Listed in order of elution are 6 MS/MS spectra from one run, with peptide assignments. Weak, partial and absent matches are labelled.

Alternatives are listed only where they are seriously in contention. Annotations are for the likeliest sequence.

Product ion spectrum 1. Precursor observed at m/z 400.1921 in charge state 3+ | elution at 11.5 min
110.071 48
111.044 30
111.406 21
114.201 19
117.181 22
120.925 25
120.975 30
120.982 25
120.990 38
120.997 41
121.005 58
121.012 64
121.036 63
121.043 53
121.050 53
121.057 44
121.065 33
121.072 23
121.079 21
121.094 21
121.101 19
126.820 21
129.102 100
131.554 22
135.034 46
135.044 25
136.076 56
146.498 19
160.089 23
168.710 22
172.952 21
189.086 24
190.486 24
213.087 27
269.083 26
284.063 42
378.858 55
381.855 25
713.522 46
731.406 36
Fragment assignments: nothing assigned
Call: unassigned

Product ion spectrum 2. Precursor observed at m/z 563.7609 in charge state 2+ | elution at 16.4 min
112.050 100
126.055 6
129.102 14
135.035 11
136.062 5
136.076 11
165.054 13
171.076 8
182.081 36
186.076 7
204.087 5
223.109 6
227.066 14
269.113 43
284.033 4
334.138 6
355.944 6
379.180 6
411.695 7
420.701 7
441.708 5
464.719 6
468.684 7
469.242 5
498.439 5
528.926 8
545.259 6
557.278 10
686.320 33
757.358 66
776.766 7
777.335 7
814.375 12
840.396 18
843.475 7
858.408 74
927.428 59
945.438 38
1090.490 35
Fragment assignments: imm(Y) at 136.076, y1+ at 182.081, y2+ at 269.113, b7++ at 379.180, b8-H2O++ at 420.701, b5+ at 557.278, b6+ at 686.320, b7+ at 757.358, b8-H2O+ at 840.396, b8+ at 858.408, b9-H2O+ at 927.428, b9+ at 945.438
Call: RQNGTEATSY
Match probability: 0.95
Alternatives: nothing close
Modifications: none
Elemental formula: C45H71N15O19

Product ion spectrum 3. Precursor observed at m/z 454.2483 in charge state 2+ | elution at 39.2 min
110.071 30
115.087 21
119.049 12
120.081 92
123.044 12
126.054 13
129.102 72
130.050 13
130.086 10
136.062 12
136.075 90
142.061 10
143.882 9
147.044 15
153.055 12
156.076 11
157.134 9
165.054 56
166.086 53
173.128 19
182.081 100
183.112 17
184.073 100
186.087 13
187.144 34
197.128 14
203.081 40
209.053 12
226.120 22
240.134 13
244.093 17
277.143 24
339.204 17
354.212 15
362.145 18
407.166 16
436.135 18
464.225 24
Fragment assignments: nothing assigned
Call: none found

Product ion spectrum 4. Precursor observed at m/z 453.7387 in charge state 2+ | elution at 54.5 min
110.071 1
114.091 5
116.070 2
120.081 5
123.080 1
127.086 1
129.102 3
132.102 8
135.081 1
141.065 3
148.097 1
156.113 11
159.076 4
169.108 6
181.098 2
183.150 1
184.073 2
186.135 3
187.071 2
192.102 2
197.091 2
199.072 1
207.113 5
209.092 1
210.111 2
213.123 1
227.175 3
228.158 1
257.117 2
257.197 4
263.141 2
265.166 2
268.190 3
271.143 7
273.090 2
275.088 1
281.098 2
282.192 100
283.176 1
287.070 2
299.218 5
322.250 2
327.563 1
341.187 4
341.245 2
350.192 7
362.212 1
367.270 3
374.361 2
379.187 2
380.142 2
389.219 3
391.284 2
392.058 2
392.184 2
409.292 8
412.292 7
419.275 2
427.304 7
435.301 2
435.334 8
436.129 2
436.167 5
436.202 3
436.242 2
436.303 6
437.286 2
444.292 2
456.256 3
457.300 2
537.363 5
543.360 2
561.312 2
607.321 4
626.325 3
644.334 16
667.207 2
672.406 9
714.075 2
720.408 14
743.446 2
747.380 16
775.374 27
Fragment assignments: y1-H2O+ at 114.091, y1+ at 132.102, a2+ at 159.076, b2+ at 187.071, y2+ at 263.141, b7-H2O++ at 379.187, b4+ at 456.256, y5+ at 607.321, b6-H2O+ at 626.325, b6+ at 644.334, y6+ at 720.408, a7+ at 747.380, b7+ at 775.374
Call: GELRTSML
Match probability: 0.90
Alternatives: nothing close
Modifications: none
Elemental formula: C37H67N11O13S

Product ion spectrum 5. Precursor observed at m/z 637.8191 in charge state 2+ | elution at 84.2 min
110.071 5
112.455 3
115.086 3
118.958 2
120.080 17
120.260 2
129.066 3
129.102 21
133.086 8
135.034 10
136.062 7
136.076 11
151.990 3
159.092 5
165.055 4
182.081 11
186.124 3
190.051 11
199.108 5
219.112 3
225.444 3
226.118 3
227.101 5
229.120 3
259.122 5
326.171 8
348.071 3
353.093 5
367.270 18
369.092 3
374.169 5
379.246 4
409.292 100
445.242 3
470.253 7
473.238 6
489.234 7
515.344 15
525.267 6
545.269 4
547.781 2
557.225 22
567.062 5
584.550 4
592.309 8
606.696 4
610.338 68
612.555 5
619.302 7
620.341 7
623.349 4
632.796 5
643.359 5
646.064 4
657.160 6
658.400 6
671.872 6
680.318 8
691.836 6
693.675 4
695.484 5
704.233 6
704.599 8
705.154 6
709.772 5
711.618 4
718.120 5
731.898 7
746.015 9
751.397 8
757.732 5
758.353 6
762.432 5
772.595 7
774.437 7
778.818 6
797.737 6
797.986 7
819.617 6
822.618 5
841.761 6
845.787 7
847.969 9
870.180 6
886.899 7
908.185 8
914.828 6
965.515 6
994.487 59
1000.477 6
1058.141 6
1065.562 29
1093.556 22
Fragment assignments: imm(H) at 110.071, imm(Y) at 136.076, imm(W) at 159.092, y1+ at 182.081, b3+ at 379.246, b7-NH3++ at 489.234, b5+ at 751.397, b7+ at 994.487, a8+ at 1065.562, b8+ at 1093.556
Call: KIHWWENVY
Match probability: 0.35
Alternatives: nothing close

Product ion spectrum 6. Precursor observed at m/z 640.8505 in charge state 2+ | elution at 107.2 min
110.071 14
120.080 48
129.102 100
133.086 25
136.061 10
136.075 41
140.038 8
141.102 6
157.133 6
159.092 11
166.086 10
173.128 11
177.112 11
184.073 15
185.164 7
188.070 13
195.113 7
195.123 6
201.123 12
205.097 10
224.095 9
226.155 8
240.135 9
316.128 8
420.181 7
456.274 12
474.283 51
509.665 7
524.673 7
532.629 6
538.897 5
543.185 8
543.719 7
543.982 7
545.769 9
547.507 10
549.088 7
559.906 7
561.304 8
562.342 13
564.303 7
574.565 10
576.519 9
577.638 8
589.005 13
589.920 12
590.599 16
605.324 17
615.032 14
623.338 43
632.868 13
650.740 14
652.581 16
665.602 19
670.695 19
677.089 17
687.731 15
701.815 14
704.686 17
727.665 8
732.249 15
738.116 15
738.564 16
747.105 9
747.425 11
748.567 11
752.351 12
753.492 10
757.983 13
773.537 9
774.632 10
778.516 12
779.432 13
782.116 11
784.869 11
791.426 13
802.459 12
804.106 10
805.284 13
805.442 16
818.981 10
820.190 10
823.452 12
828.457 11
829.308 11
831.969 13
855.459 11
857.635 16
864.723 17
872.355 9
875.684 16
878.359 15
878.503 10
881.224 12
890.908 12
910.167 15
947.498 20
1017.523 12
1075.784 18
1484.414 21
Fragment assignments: nothing assigned
Call: unknown

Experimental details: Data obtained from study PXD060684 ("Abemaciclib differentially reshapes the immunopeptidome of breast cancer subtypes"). The origin of the sample is Homo sapiens. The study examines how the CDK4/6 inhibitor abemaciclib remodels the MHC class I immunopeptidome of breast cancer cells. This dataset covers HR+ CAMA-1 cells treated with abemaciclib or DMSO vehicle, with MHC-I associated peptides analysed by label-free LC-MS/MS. Digestion: none; peptides measured without protease treatment. Measured on LTQ FT.